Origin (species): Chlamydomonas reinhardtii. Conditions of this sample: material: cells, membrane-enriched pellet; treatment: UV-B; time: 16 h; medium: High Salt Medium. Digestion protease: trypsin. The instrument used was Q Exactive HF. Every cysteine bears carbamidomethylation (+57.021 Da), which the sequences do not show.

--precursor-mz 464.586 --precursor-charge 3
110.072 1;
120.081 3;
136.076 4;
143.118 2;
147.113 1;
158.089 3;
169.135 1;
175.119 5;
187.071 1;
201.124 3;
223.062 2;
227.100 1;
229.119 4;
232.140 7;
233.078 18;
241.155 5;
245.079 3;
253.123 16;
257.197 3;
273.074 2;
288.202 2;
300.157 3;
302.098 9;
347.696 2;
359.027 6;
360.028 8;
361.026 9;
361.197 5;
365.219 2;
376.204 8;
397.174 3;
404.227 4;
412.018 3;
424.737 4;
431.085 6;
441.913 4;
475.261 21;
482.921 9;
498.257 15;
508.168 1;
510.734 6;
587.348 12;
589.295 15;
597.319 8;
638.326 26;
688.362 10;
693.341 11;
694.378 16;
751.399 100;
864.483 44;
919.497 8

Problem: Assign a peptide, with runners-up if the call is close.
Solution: LDEGLLGPVHWR
Assignment confidence: very high, 99%

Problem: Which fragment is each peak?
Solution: 175.119 is y1; 361.197 is y2; 498.257 is y3; 597.319 is y4; 694.378 is y5; 347.696 is y5++; 751.399 is y6; 376.204 is y6++; 864.483 is y7; 229.119 is b2; 397.174 is b4-H2O; 201.124 is a2; 187.071 is int. EG; 245.079 is int. DE; 300.157 is int. EGL; 302.098 is int. DEG; 110.072 is imm H

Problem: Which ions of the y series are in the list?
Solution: y1, y2, y3, y4, y5, y6 and y7.

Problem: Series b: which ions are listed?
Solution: b2.